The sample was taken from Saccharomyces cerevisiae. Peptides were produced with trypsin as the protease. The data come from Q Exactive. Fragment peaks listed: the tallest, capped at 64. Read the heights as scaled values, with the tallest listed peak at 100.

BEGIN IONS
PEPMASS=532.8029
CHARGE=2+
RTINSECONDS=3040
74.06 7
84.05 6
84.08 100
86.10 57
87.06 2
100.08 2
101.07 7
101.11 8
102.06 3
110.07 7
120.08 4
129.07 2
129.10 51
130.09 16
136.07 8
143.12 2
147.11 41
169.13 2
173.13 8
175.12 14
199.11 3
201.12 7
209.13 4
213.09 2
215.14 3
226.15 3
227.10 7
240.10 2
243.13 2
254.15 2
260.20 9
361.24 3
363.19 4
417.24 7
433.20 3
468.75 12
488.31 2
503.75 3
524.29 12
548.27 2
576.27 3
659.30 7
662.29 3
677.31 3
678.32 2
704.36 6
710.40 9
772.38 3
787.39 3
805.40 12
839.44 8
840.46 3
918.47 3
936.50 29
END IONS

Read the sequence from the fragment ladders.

The precursor's neutral mass is 1063.591 Da, given m/z 532.8029 and charge 2+.

With water plus a proton (19.018) as the starting point, the y ladder from the C-terminus reads:
y1 147.11: +128.09 = K
y2 260.20: +113.09 = L/I
y3 361.24: +101.04 = T
y ion 710.40: +349.16 = tentatively W + Y, order unknown
y ion 839.44: +129.04 = E
y ion 936.50: +97.06 = P
What remains between the final y ion and the whole peptide (MH+)? 128.10 = K

Start at 1.007 (a proton) and follow the b series from the N-terminus:
b2 226.15: +225.14 = tentatively K + P, order unknown
b ion 704.36: +478.21 = an open gap
b ion 805.40: +101.04 = T
Last b ion to whole peptide (MH+, less water): 241.19 = tentatively K + L/I, order unknown

These singly charged ions give only part of the sequence: KPE<349.16>TLK. Mass does not tell L from I, so L stands for either.

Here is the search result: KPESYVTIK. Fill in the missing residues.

349.16 Da is SYV, whose residues add up to 349.164.
Whole peptide: calculated 1063.591 Da, measured 1063.591.

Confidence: 99%
Fragment matches:
  147.11 y1
  260.20 y2
  361.24 y3
  710.40 y6
  839.44 y7
  936.50 y8
  468.75 y8^2
  226.15 b2
  704.36 b6
  805.40 b7
  129.10 y1-18
  130.09 y1-17
  209.13 b2-17
  787.39 b7-18
  101.11 a1
  524.29 precursor-17^2
  173.13 int. VT-28
  199.11 int. PE-28
  201.12 int. VT
  215.14 int. TI
  227.10 int. PE
  576.27 int. PESYV
  677.31 int. PESYVT
  74.06 imm(T)
  84.05 imm(E-18)
  84.08 imm(K-17)
  86.10 imm(L/I)
  102.06 imm(E)
  136.07 imm(Y)